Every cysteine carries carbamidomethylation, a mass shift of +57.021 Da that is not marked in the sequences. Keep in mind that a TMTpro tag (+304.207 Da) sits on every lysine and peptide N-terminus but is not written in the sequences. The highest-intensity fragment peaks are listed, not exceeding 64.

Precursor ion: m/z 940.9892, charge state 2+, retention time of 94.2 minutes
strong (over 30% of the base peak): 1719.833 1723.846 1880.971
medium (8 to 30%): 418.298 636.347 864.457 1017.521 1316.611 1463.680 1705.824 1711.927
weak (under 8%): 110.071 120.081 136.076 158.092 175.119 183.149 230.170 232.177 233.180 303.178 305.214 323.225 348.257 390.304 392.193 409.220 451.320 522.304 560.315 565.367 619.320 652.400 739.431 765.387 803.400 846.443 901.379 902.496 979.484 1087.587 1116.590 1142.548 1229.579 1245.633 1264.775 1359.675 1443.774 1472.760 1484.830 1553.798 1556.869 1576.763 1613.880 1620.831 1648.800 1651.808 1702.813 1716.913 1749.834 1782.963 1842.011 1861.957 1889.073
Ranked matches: {"LFSSYDVENIFSR": "99%"}
PTMs: only the fixed ones | Chemical formula: C80[13C]7H130N18[15N]2O26 | Precursor error: -0.1 ppm | Matched intensity: 55% | Bonds covered: 11 of 12 | From protein: Son of sevenless homolog 1 (Drosophila) (Sos1, A6H9Q3) | Observed mass: 1879.964 Da
Matched peaks:
175.12,y1
409.22,y3
522.30,y4
636.35,y5
765.39,y6
864.46,y7
979.48,y8
1142.55,y9
1229.58,y10
1316.61,y11
1463.68,y12
418.30,b1
565.37,b2
652.40,b3
739.43,b4
902.50,b5
1017.52,b6
1116.59,b7
1245.63,b8
1359.68,b9
1472.76,b10
158.09,y1-NH3
392.19,y3-NH3
619.32,y5-NH3
846.44,y7-H2O
390.30,a1
1880.97,prec
120.08,immonium F
136.08,immonium Y
305.21,cleaved tag

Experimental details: Sample: Rattus norvegicus. Sample conditions: material: hippocampus; time: aged (70 weeks old at start); tmt mix: ethanol gavage and water gavage rats; fraction: 11. Protein cleavage by trypsin. What were the spectra measured on? Q Exactive HF.